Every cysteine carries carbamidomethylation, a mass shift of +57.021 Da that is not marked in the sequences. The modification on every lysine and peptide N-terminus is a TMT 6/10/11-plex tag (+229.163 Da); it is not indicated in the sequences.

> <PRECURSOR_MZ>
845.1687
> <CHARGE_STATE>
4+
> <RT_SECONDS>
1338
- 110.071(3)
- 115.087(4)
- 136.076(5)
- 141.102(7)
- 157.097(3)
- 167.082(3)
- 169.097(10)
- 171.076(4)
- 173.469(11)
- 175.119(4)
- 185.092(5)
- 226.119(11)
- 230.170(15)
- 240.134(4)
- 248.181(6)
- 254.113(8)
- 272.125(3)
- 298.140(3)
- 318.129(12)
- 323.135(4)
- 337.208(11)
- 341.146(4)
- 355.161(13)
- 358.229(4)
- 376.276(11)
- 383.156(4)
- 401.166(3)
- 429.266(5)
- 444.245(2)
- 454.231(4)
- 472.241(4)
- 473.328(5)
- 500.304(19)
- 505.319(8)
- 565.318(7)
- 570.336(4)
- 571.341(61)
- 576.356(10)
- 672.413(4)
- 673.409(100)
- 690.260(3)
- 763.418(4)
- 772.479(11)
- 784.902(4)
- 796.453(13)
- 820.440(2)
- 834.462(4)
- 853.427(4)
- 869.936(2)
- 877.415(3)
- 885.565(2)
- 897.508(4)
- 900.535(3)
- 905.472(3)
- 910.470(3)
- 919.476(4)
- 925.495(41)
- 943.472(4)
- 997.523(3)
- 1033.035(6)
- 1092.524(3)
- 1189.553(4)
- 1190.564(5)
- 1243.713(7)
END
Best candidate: QAAAPQEPSSESSDCSTATPSSSLVPAEK
Assignment confidence: good, 90%
Modified residues: only the fixed ones
Theoretical neutral mass: 3376.6346 Da
Bond coverage: 13 of 28
Taxon: Chaetomium thermophilum
Measured neutral mass: 3376.646 Da
Residues the ladder does not order: P5-Q6, P8-T19, P20-S23
Ions assigned: 141.102 is int(AP-CO); 157.097 is int(PS-CO); 167.082 is int(PS-H2O); 169.097 is int(AP); 185.092 is int(PS); 226.119 is int(PQ); 230.170 is tag ion; 240.134 is int(AAP); 254.113 is int(PSS-H2O); 272.125 is int(PSS); 298.140 is int(PAE); 337.208 is y4^2; 355.161 is int(PQE); 358.229 is b1; 376.276 is y1; 401.166 is int(EPSS); 429.266 is b2; 472.241 is int(PSSSL); 500.304 is b3; 505.319 is y2; 565.318 is y9-NH3^2; 571.341 is b4; 576.356 is y3; 673.409 is y4; 772.479 is y5; 796.453 is b6; 885.565 is y6; 925.495 is b7; 1243.713 is y10

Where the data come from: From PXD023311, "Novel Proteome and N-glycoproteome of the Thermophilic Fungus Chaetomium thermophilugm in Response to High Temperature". The sample was obtained from Thermochaetoides thermophila. Sample conditions: strain: CGMCC 3.17990; material: mycelium; medium: CCM medium; time: 3 days growth; temperature: 30, 50 and 55 °C mixed in one TMT set; fraction: 2. Cleavage enzyme: trypsin. Instrument = Q Exactive Plus; fragmentation = HCD.